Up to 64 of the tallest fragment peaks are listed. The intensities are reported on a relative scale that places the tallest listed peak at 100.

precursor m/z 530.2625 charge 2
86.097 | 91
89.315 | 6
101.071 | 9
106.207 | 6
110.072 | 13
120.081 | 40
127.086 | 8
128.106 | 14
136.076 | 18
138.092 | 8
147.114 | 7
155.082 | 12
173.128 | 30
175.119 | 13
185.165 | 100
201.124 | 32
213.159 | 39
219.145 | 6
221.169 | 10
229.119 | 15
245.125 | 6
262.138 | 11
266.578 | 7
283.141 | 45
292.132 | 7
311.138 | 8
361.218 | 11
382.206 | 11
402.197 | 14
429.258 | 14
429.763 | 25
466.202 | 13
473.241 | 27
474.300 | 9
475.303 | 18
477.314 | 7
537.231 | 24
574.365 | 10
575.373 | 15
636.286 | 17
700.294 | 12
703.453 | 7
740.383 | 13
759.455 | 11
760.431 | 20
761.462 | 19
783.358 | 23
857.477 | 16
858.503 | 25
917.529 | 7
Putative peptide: LVFYAGM(ox)DK (confidence 0.99)
Mods: oxidation on M7
Formula: C49H74N10O14S
Precursor error: -0.2 ppm
Matched intensity: 38%
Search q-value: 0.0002
From protein: 3-hydroxyacyl-[acyl-carrier-protein] dehydratase FabZ (fabZ, Q04M51)
Residues whose order the peaks leave open: L1-V2, A5-M7
Peaks accounted for: a2 (185.165) | imm(L/I) (86.097) | imm(F) (120.081) | b2 (213.159) | y5 (537.231) | imm(Y) (136.076) | y4-CH4SO (402.197) | y6 (700.294) | y2 (262.138) | y1 (147.114)

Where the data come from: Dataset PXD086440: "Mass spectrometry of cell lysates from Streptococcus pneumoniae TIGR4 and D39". Species listed for the study: Streptococcus pneumoniae TIGR4 and Streptococcus pneumoniae D39. Conditions of this sample: strain: D39; genotype: wild type; material: cell lysate; extract: size-exclusion fractions 4-5, >10 kDa, SDS-PAGE band. Digestion enzyme: trypsin. Data were collected on Q Exactive HF.